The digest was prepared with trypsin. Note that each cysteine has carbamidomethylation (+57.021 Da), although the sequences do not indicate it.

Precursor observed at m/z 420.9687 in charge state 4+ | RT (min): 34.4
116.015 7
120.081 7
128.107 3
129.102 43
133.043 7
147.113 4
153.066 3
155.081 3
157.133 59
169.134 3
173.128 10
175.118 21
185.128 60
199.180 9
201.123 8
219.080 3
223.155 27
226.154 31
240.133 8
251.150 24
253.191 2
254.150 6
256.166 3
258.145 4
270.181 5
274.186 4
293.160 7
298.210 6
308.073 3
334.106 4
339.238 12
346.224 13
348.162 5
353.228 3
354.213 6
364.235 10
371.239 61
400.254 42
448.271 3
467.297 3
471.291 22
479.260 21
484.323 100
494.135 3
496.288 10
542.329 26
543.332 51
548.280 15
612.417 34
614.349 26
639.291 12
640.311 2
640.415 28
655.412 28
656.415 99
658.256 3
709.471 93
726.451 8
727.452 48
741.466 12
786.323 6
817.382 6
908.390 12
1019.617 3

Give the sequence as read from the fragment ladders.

Precursor (4+) at m/z 420.9687: neutral mass 1679.846 Da.

For the y series, read from the C-terminus and start from water plus a proton (19.018):
y1 175.118: +156.100 = R
y2 274.186: +99.068 = V
y3 371.239: +97.053 = P
y4 484.323: +113.084 = L/I
y5 612.417: +128.094 = K
y6 709.471: +97.054 = P
Last y -> MH+ (whole peptide): 971.38 = residues not identified by this step

Reading the b ions from the N-terminus, with a proton (1.007) as the start:
b2 251.150: +250.143 = possibly H + L/I (order not shown)
b3 364.235: +113.085 = L/I
b4 479.260: +115.025 = D
b5 639.291: +160.031 = C(+57.02)
b6 786.323: +147.032 = M(+15.99)

Given the precursor mass, the b ion at 786.323 and the y ion at 709.471 break bonds that are 186.07 apart: possibly W, or A + D, or E + G (order not shown)

These steps get as far as <250.143>LDCM[+15.9949]<186.07>PKLPVR, leaving the gaps open. Leu and Ile weigh the same, so both are written L.

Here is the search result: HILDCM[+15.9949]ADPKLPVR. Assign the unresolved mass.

250.143 Da is HI, whose residues add up to 250.143.
186.07 Da is AD, whose residues add up to 186.064.
Its calculated mass is 1679.849 Da, and the precursor gives 1679.846.

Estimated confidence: confident, 99%
Labelled peaks: y1 (175.118); y2 (274.186); y3 (371.239); y4 (484.323); y5 (612.417); y6 (709.471); y8²⁺ (448.271); b2 (251.150); b3 (364.235); b4 (479.260); b4²⁺ (240.133); b5 (639.291); b6 (786.323); y3-H2O (353.228); y3-NH3 (354.213); y4-NH3 (467.297); b3-H2O (346.224); b8-CH4SO (908.390); a2 (223.155); internal M[+15.9949]AD (334.106); internal PKL (339.238); internal DCM[+15.9949]A (494.135); imm(C(cam)) (133.043)